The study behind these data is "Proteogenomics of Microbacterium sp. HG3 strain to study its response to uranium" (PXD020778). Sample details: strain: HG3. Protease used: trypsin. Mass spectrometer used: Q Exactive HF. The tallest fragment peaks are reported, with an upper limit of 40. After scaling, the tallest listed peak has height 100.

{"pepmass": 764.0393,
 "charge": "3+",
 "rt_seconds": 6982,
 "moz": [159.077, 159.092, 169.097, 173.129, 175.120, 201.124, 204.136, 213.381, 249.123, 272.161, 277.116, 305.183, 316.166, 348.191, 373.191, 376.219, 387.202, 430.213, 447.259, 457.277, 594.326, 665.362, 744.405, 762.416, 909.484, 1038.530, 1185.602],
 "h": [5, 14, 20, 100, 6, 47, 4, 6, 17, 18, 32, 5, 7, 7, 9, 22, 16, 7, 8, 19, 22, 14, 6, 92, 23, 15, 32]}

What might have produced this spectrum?
1) TVFWNGPM(+15.99)GVFEFPAFAAGTK (confidence 99%)

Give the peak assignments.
{"159.077": "internal-GT", "159.092": "Imm-W", "169.097": "internal-PA", "173.129": "a2", "201.124": "b2", "249.123": "internal-FE-CO", "277.116": "internal-FE", "305.183": "y3", "316.166": "internal-FPA", "348.191": "b3", "376.219": "y4", "387.202": "internal-PAFA", "447.259": "y5", "594.326": "y6", "665.362": "y7", "744.405": "y8-H2O", "762.416": "y8", "909.484": "y9", "1038.530": "y10", "1185.602": "y11"}

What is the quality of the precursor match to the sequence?
The calculated m/z equals 764.0382; accordingly, the error equals +1.4 ppm.

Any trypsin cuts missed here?
No.

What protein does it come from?
Phosphoglycerate kinase (pgk, A0AAD3X5J6, Microbacterium maritypicum), residues 322 to 342; the same sequence is also encoded elsewhere (other genes: 1).

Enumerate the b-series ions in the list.
b2 and b3.